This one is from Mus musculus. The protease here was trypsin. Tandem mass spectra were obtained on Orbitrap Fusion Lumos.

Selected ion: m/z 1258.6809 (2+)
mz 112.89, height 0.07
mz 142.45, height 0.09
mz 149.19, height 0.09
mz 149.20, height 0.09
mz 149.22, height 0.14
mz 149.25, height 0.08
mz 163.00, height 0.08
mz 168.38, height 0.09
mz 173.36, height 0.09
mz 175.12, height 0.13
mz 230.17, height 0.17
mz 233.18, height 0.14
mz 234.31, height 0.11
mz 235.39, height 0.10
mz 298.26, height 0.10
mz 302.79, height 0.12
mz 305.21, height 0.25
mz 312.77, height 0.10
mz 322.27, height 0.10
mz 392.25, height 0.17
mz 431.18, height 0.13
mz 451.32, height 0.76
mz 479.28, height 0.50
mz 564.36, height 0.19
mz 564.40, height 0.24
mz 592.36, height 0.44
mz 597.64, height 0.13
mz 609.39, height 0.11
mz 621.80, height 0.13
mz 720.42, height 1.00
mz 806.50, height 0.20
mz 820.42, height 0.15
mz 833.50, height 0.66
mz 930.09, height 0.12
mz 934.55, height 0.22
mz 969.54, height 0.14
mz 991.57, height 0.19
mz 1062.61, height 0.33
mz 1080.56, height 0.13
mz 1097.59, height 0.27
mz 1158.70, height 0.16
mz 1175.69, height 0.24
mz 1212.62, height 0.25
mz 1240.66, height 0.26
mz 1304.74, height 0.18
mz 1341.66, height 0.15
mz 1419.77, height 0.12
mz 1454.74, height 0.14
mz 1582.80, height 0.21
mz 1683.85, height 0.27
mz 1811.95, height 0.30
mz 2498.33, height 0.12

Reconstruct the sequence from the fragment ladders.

With m/z 1258.6809 and charge 2+, the precursor has a neutral mass of 2515.347 Da.

The y ladder begins at 19.018 (water plus a proton) and is read from the C-terminus:
y1 451.32: +432.30 = K(+304.21)
y2 564.40: +113.08 = L/I
y4 806.50: +242.10 = a gap that may be N + Q (this step gives no order)
y5 969.54: +163.04 = M(+31.99)
y6 1097.59: +128.05 = Q
y7 1212.62: +115.03 = D
y8 1341.66: +129.04 = E
y9 1454.74: +113.08 = L/I
y 1582.80: +128.06 = a gap that may be Q, or A + G (this step gives no order)
y 1683.85: +101.05 = T
Remaining mass between the last y ion and MH+: 832.50 = a stretch of undetermined residues

b series, read from the N-terminus, starting from a proton (1.007):
b1 392.25: +391.24 = S with the terminal +304.21
b2 479.28: +87.03 = S
b3 592.36: +113.08 = L/I
b4 720.42: +128.06 = Q
b5 833.50: +113.08 = L/I
b6 934.55: +101.05 = T
b7 991.57: +57.02 = G
b8 1062.61: +71.04 = A
b9 1175.69: +113.08 = L/I
b10 1304.74: +129.05 = E
b11 1419.77: +115.03 = D

From these steps alone: [TMTpro]-SSLQLTGALEDQM[Dioxidation][242.10 Da]LK[TMTpro]. Any L could be I.

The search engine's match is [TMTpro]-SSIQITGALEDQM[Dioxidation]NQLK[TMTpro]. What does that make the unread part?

NQ accounts for the 242.10 gap (calc. 242.102).
Peptide mass: 2515.345 Da (calculated).

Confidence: 90%
Peak assignments: cleaved tag at 305.21, b1 at 392.25, y1 at 451.32, b2 at 479.28, a3 at 564.36, y2 at 564.40, b3 at 592.36, b4 at 720.42, y4 at 806.50, b5 at 833.50, b6 at 934.55, y5 at 969.54, b7 at 991.57, b8 at 1062.61, y6-NH3 at 1080.56, y6 at 1097.59, b9 at 1175.69, y7 at 1212.62, b10 at 1304.74, y8 at 1341.66, b11 at 1419.77, y9 at 1454.74, y11 at 1582.80, y12 at 1683.85